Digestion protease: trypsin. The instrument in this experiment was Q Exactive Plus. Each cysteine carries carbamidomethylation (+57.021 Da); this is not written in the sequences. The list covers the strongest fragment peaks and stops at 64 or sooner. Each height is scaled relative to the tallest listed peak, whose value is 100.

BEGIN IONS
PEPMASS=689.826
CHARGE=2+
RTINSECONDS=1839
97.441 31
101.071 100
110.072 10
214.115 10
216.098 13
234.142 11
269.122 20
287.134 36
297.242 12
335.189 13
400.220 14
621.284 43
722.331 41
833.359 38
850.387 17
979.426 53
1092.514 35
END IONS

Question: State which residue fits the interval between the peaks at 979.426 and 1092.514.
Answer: A residue mass of 113.084, that of leucine or isoleucine (L/I), matches the observed gap of 113.088.

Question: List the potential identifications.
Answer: ASQLEQTGNDTSK
Match confidence: 0.99
Alternative assignments: -

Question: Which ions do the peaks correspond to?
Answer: imm. Q at 101.07; SQ internal at 216.10; y2 at 234.14; b3-H2O at 269.12; b3 at 287.13; y3 at 335.19; b4 at 400.22; y6 at 621.28; y7 at 722.33; y8-NH3 at 833.36; y8 at 850.39; y9 at 979.43; y10 at 1092.51

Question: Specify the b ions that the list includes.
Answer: b3 and b4.

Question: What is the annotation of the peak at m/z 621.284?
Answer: The ion at m/z 621.284 is y6, corresponding to the last 6 residues (GNDTSK), charge 1+.

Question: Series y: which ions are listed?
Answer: y2, y3, y6, y7, y8, y9 and y10.